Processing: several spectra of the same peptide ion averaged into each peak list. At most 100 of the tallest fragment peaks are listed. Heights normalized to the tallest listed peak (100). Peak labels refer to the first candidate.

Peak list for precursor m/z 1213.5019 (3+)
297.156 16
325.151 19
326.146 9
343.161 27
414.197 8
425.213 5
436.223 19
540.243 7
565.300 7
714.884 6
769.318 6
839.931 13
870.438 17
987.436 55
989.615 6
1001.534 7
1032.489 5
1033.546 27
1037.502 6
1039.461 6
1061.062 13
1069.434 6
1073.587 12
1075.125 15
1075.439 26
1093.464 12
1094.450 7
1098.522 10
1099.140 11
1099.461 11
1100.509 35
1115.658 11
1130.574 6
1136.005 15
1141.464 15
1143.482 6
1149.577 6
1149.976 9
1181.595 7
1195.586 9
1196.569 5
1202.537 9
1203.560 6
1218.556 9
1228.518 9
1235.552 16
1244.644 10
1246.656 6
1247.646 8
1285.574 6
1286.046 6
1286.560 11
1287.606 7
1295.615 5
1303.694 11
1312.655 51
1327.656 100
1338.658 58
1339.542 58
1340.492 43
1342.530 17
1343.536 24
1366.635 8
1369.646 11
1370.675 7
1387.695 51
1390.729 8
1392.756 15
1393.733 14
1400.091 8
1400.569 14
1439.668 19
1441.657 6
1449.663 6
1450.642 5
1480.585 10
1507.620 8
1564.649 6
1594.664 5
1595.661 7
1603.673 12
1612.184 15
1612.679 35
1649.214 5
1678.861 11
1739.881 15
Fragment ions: y(4) at 436.223 | y(11) at 1141.464 | y(13) at 1343.536 | y(14) at 1480.585 | y(23) 2+ at 1149.976 | y(28) 2+ at 1400.569 | y(30) 2+ at 1507.620 | y(31) 2+ at 1564.649 | y(33) 3+ at 1099.461 | b(3) at 343.161 | b(4) at 414.197 | b(10) at 1069.434 | b(16) at 1612.679 | b(3)-H2O at 325.151 | b(16)-H2O at 1594.664 | b(16)-NH3 at 1595.661
Best candidate: ENVAPNN[Deamidated]VDN[Deamidated]N[Deamidated]GVNTGSGGTMLHSDGSSMNNDGMTK, 30%; alternatively ENVAPNN[Deamidated]VDNN[Deamidated]GVN[Deamidated]TGSGGTMLHSDGSSMNNDGMTK, 20%; alternatively ENVAPN[Deamidated]NVDN[Deamidated]N[Deamidated]GVNTGSGGTMLHSDGSSMNNDGMTK, 10%; alternatively ENVAPN[Deamidated]N[Deamidated]VDNN[Deamidated]GVNTGSGGTMLHSDGSSMNNDGMTK, 10%
Localization is not certain.

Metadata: Source species: Escherichia coli. Fragmentation method: HCD.